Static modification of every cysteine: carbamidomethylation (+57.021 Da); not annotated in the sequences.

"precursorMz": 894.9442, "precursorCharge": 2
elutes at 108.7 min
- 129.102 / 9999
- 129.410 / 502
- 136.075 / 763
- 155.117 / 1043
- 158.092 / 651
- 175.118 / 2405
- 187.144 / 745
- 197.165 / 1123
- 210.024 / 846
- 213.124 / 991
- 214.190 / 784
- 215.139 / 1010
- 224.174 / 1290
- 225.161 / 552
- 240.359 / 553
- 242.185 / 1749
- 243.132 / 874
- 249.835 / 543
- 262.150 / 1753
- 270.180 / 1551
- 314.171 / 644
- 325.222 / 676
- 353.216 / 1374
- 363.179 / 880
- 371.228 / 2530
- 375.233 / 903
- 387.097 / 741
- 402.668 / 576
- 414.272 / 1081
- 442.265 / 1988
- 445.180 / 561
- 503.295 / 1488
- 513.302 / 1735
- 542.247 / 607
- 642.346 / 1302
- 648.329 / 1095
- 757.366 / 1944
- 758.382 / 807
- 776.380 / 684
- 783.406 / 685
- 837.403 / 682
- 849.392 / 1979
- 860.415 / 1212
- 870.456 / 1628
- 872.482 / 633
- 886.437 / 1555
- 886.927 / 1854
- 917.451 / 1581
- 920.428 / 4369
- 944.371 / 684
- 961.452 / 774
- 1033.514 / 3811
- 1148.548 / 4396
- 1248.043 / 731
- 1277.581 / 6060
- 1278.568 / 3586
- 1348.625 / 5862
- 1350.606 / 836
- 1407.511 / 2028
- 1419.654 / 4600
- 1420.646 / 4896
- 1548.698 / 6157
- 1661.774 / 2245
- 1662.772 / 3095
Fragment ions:
136.075	imm. Y
158.092	y1-NH3
175.118	y1
314.171	b3
375.233	y3
414.272	a4
442.265	b4
757.366	y6
886.437	parent-NH3 2+
920.428	y7
1277.581	b11
Sequence: ALEKQNNAYNMHSIR (0.99)
Modified residues: none
Mass error: +0.1 ppm
Share of listed intensity explained: 19%
Species: Mus musculus
Stretches of unproven order: A1-E3, Q5-A8, N10-M11, S13-I14

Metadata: The study's record names Homo sapiens and Mus musculus. Digestion: trypsin. The spectra were recorded on Q Exactive.